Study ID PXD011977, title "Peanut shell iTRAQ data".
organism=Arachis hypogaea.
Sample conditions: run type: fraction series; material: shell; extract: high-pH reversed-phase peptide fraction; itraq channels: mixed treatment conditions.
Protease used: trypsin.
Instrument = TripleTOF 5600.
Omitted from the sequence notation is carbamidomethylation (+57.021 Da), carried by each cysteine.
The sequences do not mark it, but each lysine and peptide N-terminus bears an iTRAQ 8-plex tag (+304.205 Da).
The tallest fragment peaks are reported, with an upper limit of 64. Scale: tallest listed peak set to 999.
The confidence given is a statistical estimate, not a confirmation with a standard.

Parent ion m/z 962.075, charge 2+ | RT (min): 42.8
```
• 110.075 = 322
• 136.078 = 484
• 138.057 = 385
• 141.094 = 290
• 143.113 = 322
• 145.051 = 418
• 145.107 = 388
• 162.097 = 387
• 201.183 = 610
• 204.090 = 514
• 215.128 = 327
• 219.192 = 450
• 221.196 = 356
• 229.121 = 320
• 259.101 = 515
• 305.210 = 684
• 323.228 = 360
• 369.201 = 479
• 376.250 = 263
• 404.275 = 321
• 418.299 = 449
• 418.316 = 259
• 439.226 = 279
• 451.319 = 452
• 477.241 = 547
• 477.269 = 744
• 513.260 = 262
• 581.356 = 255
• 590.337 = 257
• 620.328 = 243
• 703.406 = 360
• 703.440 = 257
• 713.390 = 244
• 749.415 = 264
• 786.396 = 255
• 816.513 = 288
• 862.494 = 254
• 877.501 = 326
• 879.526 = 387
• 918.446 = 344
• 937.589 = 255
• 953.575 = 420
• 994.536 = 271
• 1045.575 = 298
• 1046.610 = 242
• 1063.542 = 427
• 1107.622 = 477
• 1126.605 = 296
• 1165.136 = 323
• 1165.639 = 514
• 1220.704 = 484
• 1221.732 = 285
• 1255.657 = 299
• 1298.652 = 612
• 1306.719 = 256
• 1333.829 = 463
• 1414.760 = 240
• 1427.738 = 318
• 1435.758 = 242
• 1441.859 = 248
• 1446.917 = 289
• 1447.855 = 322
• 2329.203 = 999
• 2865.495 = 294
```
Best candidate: GDILLIDNLAVLHGR (confident)
Modified residues: only the fixed ones; Backbone bonds with an ion: 9 of 14; Observed mass: 1922.135 Da
Fragment annotation: 369.201 (y3); 581.356 (y5); 879.526 (y8); 994.536 (y9); 1107.622 (y10); 1220.704 (y11); 477.269 (b2); 590.337 (b3); 703.440 (b4); 816.513 (b5); 1441.859 (b11); 862.494 (y8-NH3); 953.575 (precursor-NH3++); 305.210 (cleaved tag)